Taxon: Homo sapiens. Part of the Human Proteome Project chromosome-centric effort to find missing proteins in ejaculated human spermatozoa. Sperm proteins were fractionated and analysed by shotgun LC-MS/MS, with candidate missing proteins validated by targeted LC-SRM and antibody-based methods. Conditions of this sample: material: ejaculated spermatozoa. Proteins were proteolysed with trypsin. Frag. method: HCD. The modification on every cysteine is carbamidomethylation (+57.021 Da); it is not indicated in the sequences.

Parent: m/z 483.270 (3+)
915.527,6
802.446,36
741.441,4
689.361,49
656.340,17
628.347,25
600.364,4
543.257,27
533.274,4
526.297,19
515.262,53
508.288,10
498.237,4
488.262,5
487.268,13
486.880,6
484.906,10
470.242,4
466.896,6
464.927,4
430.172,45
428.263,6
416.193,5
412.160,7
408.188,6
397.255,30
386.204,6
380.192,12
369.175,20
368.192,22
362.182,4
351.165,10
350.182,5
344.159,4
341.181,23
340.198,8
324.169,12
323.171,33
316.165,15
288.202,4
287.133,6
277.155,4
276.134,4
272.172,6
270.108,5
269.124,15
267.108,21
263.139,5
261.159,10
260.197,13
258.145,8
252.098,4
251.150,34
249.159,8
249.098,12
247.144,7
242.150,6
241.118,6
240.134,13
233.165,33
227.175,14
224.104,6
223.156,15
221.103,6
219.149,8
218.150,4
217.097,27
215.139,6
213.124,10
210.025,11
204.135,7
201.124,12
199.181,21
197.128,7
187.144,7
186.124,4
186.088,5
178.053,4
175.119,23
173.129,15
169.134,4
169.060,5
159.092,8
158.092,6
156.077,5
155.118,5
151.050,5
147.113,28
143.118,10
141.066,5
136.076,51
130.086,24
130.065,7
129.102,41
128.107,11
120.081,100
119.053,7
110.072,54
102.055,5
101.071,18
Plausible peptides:
#1 QGTVFILYEHLK	99%
PTMs: none
Calculated mass: 1446.7871 Da
Explained intensity: 70%
Cleavages seen: 10 of 11
From protein: IQ domain-containing protein H (IQCH, Q86VS3)
Residues: 936-947
Taxon: Homo sapiens
Explained peaks:
147.113	y1
260.197	y2
397.255	y3
526.297	y4
689.361	y5
802.446	y6
915.527	y7
186.088	b2
287.133	b3
386.204	b4
533.274	b5
129.102	y1-H2O
130.086	y1-NH3
508.288	y4-H2O
169.060	b2-NH3
269.124	b3-H2O
270.108	b3-NH3
368.192	b4-H2O
369.175	b4-NH3
515.262	b5-H2O
628.347	b6-H2O
101.071	a1
158.092	a2
173.129	internal TV-CO
199.181	internal IL-CO
201.124	internal TV
219.149	internal VF-CO
223.156	internal HL-CO
227.175	internal IL
233.165	internal FI-CO
240.134	internal GTV-H2O
247.144	internal VF
249.098	internal EH-H2O
249.159	internal LY-CO
251.150	internal HL
258.145	internal GTV
261.159	internal FI
267.108	internal EH
277.155	internal LY
362.182	internal EHL-H2O
380.192	internal EHL
412.160	internal YEH-H2O
430.172	internal YEH
543.257	internal LYEH
102.055	imm E
110.072	imm H
120.081	imm F
136.076	imm Y